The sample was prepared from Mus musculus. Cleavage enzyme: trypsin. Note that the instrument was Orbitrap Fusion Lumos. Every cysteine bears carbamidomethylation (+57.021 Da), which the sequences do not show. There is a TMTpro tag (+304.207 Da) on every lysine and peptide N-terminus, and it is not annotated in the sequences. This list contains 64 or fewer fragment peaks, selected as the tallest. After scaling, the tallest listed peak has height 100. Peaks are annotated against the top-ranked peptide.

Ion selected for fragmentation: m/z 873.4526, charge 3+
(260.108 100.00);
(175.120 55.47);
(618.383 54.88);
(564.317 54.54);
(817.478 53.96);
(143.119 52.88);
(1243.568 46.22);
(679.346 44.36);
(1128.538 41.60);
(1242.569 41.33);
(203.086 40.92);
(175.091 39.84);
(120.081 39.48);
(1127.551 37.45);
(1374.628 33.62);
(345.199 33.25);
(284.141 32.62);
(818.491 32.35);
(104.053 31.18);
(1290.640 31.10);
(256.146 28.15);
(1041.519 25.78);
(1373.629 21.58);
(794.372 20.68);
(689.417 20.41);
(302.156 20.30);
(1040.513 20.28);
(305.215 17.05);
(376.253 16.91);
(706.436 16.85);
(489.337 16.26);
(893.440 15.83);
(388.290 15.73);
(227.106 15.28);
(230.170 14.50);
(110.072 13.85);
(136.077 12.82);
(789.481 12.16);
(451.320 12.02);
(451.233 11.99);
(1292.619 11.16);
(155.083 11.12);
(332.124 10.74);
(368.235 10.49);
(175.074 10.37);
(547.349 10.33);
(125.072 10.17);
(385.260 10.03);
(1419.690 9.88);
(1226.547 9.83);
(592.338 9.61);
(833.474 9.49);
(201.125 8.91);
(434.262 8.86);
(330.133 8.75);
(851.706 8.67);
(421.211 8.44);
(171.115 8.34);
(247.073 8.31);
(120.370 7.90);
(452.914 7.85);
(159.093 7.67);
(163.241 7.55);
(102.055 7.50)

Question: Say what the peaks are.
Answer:
y1 +R: 175.120
y3 +PI: 385.260
y10: 1290.640
y11 +E: 1419.690
b1 +A: 376.253
b2 +I: 489.337
b3 +E: 618.383
b4 +A: 689.417
b5 +Q: 817.478
y3-NH3: 368.235
a5: 789.481
imm(E): 102.055
imm(Y): 136.077
imm(W): 159.093
intact tag: 305.215

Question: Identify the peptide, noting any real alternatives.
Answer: AIEAQPWVEPGYWESWPIR 0.99

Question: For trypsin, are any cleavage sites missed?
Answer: No missed cleavages.

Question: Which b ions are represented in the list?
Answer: b1, b2, b3, b4 and b5.